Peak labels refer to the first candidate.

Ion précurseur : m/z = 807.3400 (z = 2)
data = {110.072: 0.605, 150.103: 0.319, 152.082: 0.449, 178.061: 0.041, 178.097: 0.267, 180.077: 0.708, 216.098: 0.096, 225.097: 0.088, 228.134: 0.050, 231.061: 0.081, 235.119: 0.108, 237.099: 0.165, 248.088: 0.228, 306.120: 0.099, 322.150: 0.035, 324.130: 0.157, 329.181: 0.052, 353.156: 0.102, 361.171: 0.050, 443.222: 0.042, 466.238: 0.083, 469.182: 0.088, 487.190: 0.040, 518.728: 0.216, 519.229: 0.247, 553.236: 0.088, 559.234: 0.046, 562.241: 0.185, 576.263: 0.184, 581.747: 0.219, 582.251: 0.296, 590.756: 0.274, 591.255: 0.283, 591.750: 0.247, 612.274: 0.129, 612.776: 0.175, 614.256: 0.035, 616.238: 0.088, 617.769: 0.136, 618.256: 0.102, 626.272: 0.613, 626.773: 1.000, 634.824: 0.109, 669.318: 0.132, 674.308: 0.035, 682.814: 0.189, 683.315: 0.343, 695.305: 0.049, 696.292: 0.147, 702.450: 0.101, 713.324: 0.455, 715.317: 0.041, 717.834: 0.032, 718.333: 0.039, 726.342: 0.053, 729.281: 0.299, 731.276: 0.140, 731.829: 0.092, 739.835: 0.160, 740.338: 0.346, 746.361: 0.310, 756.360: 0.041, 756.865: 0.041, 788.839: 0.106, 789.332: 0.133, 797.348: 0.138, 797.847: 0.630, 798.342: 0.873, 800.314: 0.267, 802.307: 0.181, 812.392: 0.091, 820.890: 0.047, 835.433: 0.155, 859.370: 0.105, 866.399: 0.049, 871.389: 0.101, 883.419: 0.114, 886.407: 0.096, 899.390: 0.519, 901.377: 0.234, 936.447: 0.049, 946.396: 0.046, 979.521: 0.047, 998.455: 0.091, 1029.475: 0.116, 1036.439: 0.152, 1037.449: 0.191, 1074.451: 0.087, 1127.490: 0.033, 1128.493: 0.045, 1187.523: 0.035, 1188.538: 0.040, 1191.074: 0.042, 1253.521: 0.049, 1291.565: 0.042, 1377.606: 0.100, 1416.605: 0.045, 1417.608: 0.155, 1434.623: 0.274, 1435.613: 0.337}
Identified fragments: 110.07 (imm(H)), 152.08 (a1), 180.08 (b1), 216.10 (int. SGA), 231.06 (y2-NH3), 237.10 (b2), 248.09 (y2), 306.12 (b3-H2O), 324.13 (b3), 329.18 (int. SGAL), 353.16 (int. HSGA), 361.17 (y3), 469.18 (b4-H2O), 487.19 (b4), 559.23 (y6-NH3), 576.26 (y6), 591.75 (b11++), 616.24 (b5), 618.26 (b12-H2O++), 695.31 (y7-H2O), 696.29 (y7-NH3), 713.32 (y7), 731.28 (b6), 731.83 (b14-H2O++), 798.34 (prec-H2O++), 802.31 (b7), 812.39 (y8), 866.40 (y9-NH3), 883.42 (y9), 901.38 (b8), 998.46 (y10), 1127.49 (y11), 1128.49 (y11 iso1), 1253.52 (b12), 1377.61 (y13), 1416.61 (y14-H2O), 1417.61 (y14-NH3), 1434.62 (y14)
Ranking:
#1 [Acetyl]-HGSYEDAVHSGALND (90%)
Modified residues: acetylation on the N-terminus
Error: -6.2 ppm
Matched intensity: 39%
Cleavages seen: 12 of 14
From protein: T-complex protein 1 subunit alpha (TCP1, P17987)
Organism: Homo sapiens
Measured neutral mass: 1612.665 Da

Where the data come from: Source species: Homo sapiens. The technique used to fragment the peptides was HCD.